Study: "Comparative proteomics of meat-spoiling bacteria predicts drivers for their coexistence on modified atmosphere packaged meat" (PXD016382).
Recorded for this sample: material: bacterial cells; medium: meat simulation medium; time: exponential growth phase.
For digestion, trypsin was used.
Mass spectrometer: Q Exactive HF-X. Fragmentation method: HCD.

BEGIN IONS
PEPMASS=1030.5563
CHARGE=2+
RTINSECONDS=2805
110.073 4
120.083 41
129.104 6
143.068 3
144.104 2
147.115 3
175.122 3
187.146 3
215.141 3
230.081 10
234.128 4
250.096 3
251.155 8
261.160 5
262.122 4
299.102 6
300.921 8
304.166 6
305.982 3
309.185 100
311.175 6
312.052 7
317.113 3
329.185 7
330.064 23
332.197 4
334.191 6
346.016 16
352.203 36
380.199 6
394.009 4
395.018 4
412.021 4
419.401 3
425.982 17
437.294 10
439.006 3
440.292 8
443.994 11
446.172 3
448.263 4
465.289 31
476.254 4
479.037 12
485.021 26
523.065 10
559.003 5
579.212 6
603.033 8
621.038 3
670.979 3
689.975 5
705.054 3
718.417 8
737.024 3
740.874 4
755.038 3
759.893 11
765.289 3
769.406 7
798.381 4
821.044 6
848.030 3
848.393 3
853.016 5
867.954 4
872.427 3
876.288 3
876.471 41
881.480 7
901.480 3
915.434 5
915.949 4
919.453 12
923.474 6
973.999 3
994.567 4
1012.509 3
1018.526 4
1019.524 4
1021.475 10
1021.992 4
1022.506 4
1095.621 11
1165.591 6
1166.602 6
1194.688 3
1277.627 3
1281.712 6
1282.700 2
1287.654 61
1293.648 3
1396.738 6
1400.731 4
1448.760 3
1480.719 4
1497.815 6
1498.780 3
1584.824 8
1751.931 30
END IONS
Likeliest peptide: ITNFSTDSVTLYSENLKK [good]
Formula: C91H146N22O32 | Share of listed intensity explained: 16% | Bond coverage: 12 of 17 | Protein's organism: Brochothrix thermosphacta | Order taken from the database: S5-T6, S13-K17
Annotated peaks: 120.08 imm(F), 129.10 y1-H2O+, 147.12 y1+, 187.15 a2+, 215.14 b2+, 311.18 b3-H2O+, 329.19 b3+, 448.26 a4+, 476.25 b4+, 718.42 y6+, 848.39 b8-H2O+, 881.48 y7+, 923.47 y16++, 974.00 y17++, 994.57 y8+, 1095.62 y9+, 1194.69 y10+, 1281.71 y11+, 1396.74 y12+, 1584.82 y14+
Likely co-fragmented peptide: NDSFDWQFVSNKEEANK [z=2] - 230.08 b2+, 261.16 y2+, 317.11 b3+, 332.20 y3+, 579.21 b5+, 765.29 b6+, 919.45 y8+, 1018.53 y9+, 1165.59 y10+, 1293.65 y11+